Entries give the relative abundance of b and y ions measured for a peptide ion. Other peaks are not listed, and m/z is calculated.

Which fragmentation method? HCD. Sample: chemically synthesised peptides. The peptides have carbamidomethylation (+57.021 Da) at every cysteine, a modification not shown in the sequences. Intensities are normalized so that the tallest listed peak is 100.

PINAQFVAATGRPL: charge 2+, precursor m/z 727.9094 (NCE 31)
685.399 / 100 <y7>; 931.536 / 98 <y9>; 1244.675 / 87 <y12>; 784.468 / 85 <y8>; 325.187 / 79 <b3>;
1059.595 / 59 <y10>; 211.144 / 52 <b2>; 614.362 / 51 <y6>; 396.224 / 46 <b4>; 1130.632 / 46 <y11>;
524.283 / 33 <b5>; 671.351 / 28 <b6>; 543.325 / 26 <y5>; 229.155 / 18 <y2>; 442.277 / 16 <y4>;
613.836 / 14 <b12++>; 1357.759 / 8 <y13>; 1226.664 / 8 <b12>; 770.420 / 8 <b7>; 841.457 / 7 <b8>;
385.256 / 5 <y3>; 912.494 / 3 <b9>; 132.102 / 3 <y1>

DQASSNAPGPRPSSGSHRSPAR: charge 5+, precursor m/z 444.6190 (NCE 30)
515.938 / 100 <y15+++>; 483.587 / 24 <y14+++>; 464.580 / 10 <y13+++>; 244.093 / 9 <b2>; 539.617 / 8 <y16+++>;
606.642 / 7 <y18+++>; 315.130 / 5 <b3>; 635.653 / 5 <y19+++>; 577.631 / 4 <y17+++>; 569.789 / 4 <y11++>;
175.119 / 4 <y1>; 402.162 / 3 <b4>; 603.237 / 2 <b6>

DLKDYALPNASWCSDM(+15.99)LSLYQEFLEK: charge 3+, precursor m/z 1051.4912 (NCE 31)
819.425 / 100 <b7>; 1156.589 / 75 <y9>; 956.472 / 73 <y7>; 536.308 / 42 <y4>; 793.409 / 40 <y6>;
389.239 / 38 <y3>; 706.341 / 37 <b6>; 1069.556 / 33 <y8>; 665.350 / 31 <y5>; 472.240 / 31 <b4>;
276.155 / 30 <y2>; 1269.672 / 23 <y10>; 147.113 / 20 <y1>; 635.304 / 16 <b5>; 1167.525 / 15 <y19++>;
357.213 / 14 <b3>; 1618.767 / 13 <y13>; 1030.520 / 13 <b9>; 1101.557 / 12 <b10>; 1188.589 / 9 <b11>;
1416.708 / 7 <y11>; 1778.798 / 7 <y14>; 1531.735 / 6 <y12>; 916.477 / 5 <b8>; 551.282 / 5 <b10++>;
229.118 / 3 <b2>

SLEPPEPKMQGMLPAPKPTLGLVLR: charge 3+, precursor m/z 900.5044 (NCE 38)
868.561 / 100 <y8>; 1261.799 / 55 <y12>; 1093.709 / 45 <y10>; 201.123 / 34 <b2>; 175.119 / 23 <y1>;
1164.746 / 13 <y11>; 557.377 / 11 <y5>; 996.656 / 9 <y9>; 771.509 / 8 <y7>; 1024.100 / 8 <y19++>;
434.784 / 7 <y8++>; 670.461 / 7 <y6>; 1374.883 / 6 <y13>; 498.832 / 6 <y9++>; 330.166 / 5 <b3>;
631.403 / 4 <y12++>; 1009.502 / 4 <b9>

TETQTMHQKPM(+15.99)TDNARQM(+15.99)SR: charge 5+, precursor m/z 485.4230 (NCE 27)
655.301 / 100 <y16+++>; 231.098 / 81 <b2>; 577.939 / 70 <y14+++>; 669.798 / 35 <y11++>; 561.251 / 30 <b5>;
621.619 / 29 <y15+++>; 446.868 / 28 <y11+++>; 439.717 / 23 <y7++>; 532.252 / 15 <y13+++>; 697.988 / 11 <y17+++>;
797.875 / 7 <y13++>; 547.754 / 7 <y9++>; 489.566 / 7 <y12+++>; 733.846 / 5 <y12++>

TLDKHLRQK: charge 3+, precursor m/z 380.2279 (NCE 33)
681.415 / 100 <y5>; 544.357 / 56 <y4>; 341.211 / 52 <y5++>; 147.113 / 40 <y1>; 462.772 / 39 <y7++>;
405.259 / 28 <y6++>; 519.314 / 21 <y8++>; 431.272 / 20 <y3>

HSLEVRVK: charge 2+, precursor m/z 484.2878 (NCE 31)
830.509 / 100 <y7>; 743.477 / 52 <y6>; 225.098 / 51 <b2>; 147.113 / 31 <y1>; 501.351 / 21 <y4>;
411.235 / 20 <b7++>; 630.393 / 17 <y5>; 415.758 / 8 <y7++>; 361.701 / 5 <b6++>; 467.225 / 5 <b4>;
338.182 / 4 <b3>; 246.181 / 3 <y2>

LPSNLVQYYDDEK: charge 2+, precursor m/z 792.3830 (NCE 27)
735.841 / 100 <y12++>; 1059.463 / 52 <y8>; 960.395 / 41 <y7>; 832.336 / 30 <y6>; 1373.622 / 29 <y11>;
412.219 / 29 <b4>; 276.155 / 22 <y2>; 525.303 / 20 <b5>; 669.273 / 17 <y5>; 624.372 / 15 <b6>;
211.144 / 12 <b2>; 1172.547 / 12 <y9>; 1286.590 / 12 <y10>; 506.209 / 12 <y4>; 391.182 / 10 <y3>;
1308.611 / 10 <b11>; 752.430 / 9 <b7>; 147.113 / 8 <y1>; 1470.675 / 6 <y12>; 298.176 / 6 <b3>;
1193.584 / 5 <b10>; 915.493 / 4 <b8>; 1078.557 / 2 <b9>; 1437.653 / 2 <b12>; 687.315 / 2 <y11++>

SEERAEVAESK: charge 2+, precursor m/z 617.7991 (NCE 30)
1001.453 / 100 <b9>; 234.145 / 91 <y2>; 147.113 / 63 <y1>; 1088.485 / 44 <b10>; 872.411 / 41 <b8>;
509.762 / 36 <y9++>; 801.374 / 23 <b7>; 363.187 / 23 <y3>; 702.305 / 21 <b6>; 434.225 / 14 <y4>;
533.293 / 7 <y5>; 445.241 / 6 <y8++>; 217.082 / 6 <b2>; 401.190 / 3 <b7++>; 501.230 / 3 <b9++>;
544.746 / 2 <b10++>; 502.226 / 2 <b4>; 436.709 / 2 <b8++>

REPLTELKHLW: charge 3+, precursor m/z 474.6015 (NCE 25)
609.354 / 100 <b10++>; 205.097 / 31 <y1>; 552.812 / 31 <b9++>; 496.288 / 29 <b4>; 726.378 / 20 <b6>;
348.713 / 15 <y5++>; 318.181 / 15 <y2>; 696.419 / 14 <y5>; 583.335 / 13 <y4>; 383.204 / 13 <b3>;
825.462 / 12 <y6>; 463.758 / 11 <y7++>; 597.336 / 11 <b5>; 967.557 / 10 <b8>; 926.509 / 9 <y7>;
286.151 / 9 <b2>; 455.240 / 8 <y3>; 299.171 / 4 <b5++>; 839.462 / 4 <b7>; 413.235 / 2 <y6++>;
568.827 / 2 <y9++>; 248.648 / 1 <b4++>; 420.235 / 1 <b7++>; 292.171 / 1 <y4++>

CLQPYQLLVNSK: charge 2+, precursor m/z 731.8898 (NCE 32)
1061.599 / 100 <y9>; 274.122 / 63 <b2>; 402.181 / 53 <b3>; 147.113 / 39 <y1>; 1229.635 / 34 <b10>;
560.340 / 27 <y5>; 447.256 / 24 <y4>; 348.188 / 20 <y3>; 673.424 / 18 <y6>; 234.145 / 11 <y2>;
801.483 / 10 <y7>; 964.546 / 9 <y8>; 1189.658 / 9 <y10>

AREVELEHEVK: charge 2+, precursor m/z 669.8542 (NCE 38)
827.426 / 100 <b7>; 482.746 / 75 <b8++>; 547.267 / 50 <b9++>; 585.299 / 18 <b5>; 698.383 / 15 <b6>;
147.113 / 14 <y1>; 246.181 / 14 <y2>; 964.485 / 12 <b8>; 1093.527 / 10 <b9>; 512.283 / 6 <y4>;
596.801 / 6 <b10++>; 375.224 / 4 <y3>; 228.146 / 3 <b2>; 456.257 / 2 <b4>; 414.217 / 2 <b7++>;
1111.563 / 2 <y9>; 883.452 / 2 <y7>; 754.409 / 1 <y6>; 982.520 / 1 <y8>; 491.764 / 1 <y8++>;
641.325 / 1 <y5>; 321.166 / 1 <y5++>; 1192.596 / 1 <b10>; 349.695 / 1 <b6++>

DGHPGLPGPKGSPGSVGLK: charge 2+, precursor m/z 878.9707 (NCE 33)
724.417 / 100 <y16++>; 1180.668 / 83 <y13>; 310.115 / 79 <b3>; 577.273 / 63 <b6>; 1447.827 / 33 <y16>;
590.838 / 33 <y13++>; 317.218 / 25 <y3>; 821.457 / 22 <y18++>; 657.393 / 22 <y7>; 464.189 / 16 <b5>;
805.918 / 12 <b18++>; 147.113 / 12 <y1>; 801.446 / 7 <y9>; 1026.594 / 7 <y11>; 1083.616 / 6 <y12>;
260.197 / 4 <y2>; 1100.548 / 4 <b12>; 416.287 / 3 <y4>